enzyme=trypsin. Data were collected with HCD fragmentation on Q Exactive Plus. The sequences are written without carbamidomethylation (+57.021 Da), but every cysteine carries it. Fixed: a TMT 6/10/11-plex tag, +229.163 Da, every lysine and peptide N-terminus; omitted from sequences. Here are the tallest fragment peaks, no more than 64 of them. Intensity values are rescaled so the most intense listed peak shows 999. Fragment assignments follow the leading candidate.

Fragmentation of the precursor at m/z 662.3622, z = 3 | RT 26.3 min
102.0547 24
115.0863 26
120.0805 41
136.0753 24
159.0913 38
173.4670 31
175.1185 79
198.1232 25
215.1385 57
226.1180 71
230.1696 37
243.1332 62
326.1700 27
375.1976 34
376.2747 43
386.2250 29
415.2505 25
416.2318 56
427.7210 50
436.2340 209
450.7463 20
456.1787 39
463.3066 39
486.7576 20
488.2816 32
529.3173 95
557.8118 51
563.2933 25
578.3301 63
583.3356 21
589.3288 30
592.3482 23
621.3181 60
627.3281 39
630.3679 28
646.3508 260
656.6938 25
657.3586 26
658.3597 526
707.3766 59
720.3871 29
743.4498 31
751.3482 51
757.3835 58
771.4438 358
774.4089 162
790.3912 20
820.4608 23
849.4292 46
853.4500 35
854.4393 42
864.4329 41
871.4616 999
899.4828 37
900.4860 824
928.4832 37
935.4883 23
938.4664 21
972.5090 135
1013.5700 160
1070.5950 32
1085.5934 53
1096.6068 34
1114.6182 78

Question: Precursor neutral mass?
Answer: 1984.065 Da = 3 × (m/z − 1.00728).

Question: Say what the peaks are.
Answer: 871.4616 = y8+, 900.4860 = b6+, 658.3597 = b4+, 771.4438 = b5+, 646.3508 = y6+, 436.2340 = y8++, 774.4089 = y7+, 1013.5700 = b7+, 972.5090 = y9+, 529.3173 = b3+, 175.1185 = y1+, 1114.6182 = b8+, 226.1180 = int. PQ, 243.1332 = int. EI, 757.3835 = y7-NH3+, 215.1385 = int. LT, 416.2318 = b2+, 1085.5934 = y10+, 427.7210 = y8-NH3++, 854.4393 = y8-NH3+, 230.1696 = intact tag, 853.4500 = y8-H2O+, 1096.6068 = b8-H2O+, 375.1976 = y3+, 488.2816 = y4+, 743.4498 = a5+, 589.3288 = y5+, 630.3679 = a4+, 198.1232 = int. PQ-CO, 102.0547 = imm(E), 486.7576 = y9++

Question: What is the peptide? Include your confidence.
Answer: GEIELELTPQGTLAER, confident